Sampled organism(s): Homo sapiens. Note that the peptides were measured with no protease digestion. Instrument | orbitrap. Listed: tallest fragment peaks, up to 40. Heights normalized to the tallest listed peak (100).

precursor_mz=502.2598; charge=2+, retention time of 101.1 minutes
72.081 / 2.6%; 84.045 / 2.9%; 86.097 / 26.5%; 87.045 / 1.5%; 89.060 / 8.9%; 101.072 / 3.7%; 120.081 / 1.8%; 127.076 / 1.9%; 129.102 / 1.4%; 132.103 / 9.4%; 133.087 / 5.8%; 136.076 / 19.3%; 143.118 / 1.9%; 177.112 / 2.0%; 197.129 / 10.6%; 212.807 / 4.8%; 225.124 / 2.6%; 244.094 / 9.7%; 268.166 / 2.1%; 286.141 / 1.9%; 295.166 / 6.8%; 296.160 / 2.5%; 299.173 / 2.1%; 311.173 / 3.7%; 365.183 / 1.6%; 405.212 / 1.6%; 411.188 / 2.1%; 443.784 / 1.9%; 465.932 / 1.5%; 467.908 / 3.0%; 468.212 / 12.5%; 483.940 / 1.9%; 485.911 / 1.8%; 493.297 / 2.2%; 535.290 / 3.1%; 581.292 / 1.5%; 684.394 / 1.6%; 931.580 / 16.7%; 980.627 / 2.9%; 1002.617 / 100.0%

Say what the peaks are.
immonium L/I at 86.097; immonium Y at 136.076; b5 at 468.212; a2 at 197.129; ADG internal at 244.094; y1 at 132.103; y2 at 295.166; immonium Q at 101.072; a1 at 84.045; b2 at 225.124; b3 at 296.160; GLQ internal at 299.173; b4 at 411.188; a3 at 268.166; DGL internal at 286.141; y3-18 at 405.212; b6 at 581.292

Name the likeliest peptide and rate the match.
- (pyro)-QLADGLQYI | very strong